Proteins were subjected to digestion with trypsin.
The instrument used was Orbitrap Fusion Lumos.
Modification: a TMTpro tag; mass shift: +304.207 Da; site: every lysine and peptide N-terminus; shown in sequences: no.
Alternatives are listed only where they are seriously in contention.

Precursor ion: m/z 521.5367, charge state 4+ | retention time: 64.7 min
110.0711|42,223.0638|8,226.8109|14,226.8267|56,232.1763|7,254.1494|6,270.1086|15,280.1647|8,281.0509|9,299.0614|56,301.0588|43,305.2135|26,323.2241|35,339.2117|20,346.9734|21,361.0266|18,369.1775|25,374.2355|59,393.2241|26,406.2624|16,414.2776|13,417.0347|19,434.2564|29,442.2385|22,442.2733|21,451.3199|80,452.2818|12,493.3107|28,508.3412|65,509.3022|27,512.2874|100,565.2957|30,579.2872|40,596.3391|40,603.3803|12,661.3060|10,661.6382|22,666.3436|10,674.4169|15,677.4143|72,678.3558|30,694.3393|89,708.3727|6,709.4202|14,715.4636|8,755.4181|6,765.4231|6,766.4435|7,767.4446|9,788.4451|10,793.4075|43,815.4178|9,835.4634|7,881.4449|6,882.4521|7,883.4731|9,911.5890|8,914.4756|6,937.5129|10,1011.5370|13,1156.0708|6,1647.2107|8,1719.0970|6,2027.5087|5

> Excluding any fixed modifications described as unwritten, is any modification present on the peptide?
No.

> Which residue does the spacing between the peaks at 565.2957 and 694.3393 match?
The gap comes to 129.0436. The residue that fits is glutamate (E), residue mass 129.0426.

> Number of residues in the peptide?
The peptide has 13 residues.

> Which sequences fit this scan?
EMEVVDATVQPEK
How sure: very strong

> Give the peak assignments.
b(3) (694.3393), y(1) (451.3199), y(3) (677.4143), b(4) (793.4075), b(2) (565.2957), b(1) (434.2564), cleaved tag (305.2135), y(3)^2 (339.2117), a(1) (406.2624), y(4)-NH3 (788.4451), a(3) (666.3436)

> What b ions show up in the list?
b1, b2, b3 and b4.